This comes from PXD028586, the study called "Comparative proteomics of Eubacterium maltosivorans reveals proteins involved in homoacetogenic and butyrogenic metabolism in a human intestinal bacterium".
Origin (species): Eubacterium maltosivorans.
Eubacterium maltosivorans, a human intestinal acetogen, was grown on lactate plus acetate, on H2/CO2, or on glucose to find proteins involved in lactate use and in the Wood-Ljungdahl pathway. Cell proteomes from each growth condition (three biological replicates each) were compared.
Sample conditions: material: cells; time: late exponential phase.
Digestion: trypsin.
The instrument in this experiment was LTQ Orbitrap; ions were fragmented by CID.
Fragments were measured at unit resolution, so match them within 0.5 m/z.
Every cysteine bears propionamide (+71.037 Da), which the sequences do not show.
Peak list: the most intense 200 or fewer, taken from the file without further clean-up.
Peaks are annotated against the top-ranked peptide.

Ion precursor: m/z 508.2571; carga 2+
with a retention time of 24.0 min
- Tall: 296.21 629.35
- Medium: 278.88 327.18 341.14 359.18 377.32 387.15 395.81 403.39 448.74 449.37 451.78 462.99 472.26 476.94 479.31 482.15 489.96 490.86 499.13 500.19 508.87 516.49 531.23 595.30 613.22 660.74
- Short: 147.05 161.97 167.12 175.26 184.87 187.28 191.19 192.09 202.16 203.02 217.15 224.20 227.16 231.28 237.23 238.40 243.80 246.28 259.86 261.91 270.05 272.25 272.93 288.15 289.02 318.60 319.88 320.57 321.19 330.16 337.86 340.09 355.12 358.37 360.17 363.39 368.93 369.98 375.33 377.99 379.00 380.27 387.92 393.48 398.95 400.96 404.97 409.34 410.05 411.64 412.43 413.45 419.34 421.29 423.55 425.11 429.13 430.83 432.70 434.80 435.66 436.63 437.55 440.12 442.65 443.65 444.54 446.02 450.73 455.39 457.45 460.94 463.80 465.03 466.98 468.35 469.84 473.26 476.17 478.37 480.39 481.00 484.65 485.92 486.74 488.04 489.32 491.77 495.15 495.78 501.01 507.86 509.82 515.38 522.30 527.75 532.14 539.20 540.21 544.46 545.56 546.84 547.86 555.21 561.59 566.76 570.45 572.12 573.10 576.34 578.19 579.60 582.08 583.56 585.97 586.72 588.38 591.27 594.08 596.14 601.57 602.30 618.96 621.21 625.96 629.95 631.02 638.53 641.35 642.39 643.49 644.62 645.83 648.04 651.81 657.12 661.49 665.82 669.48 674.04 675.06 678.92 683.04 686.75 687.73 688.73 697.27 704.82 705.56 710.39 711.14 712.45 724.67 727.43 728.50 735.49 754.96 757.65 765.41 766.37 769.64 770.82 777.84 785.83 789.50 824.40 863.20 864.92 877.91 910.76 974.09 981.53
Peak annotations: y3 (403.39), y4 (516.49), y5 (629.35), b3 (288.15), b4 (387.15), b6 (613.22), b7 (727.43), b3-H2O (270.05), b5-H2O (482.15), b6-H2O (595.30), a4 (359.18), a5 (472.26), parent-H2O²⁺ (499.13)
Top hit: DDGVLINNR (confidence 90%)
PTMs: none; Mass error: -9.6 ppm; Bond coverage: 5 of 8; Source protein: Diol dehydratase reactivase subunit alpha (CPZ25_010705, A0A4P9CAF4); Protein's organism: Eubacterium maltosivorans; Observed mass: 1014.500 Da; Residues whose order the peaks leave open: D1-G3, N8-R9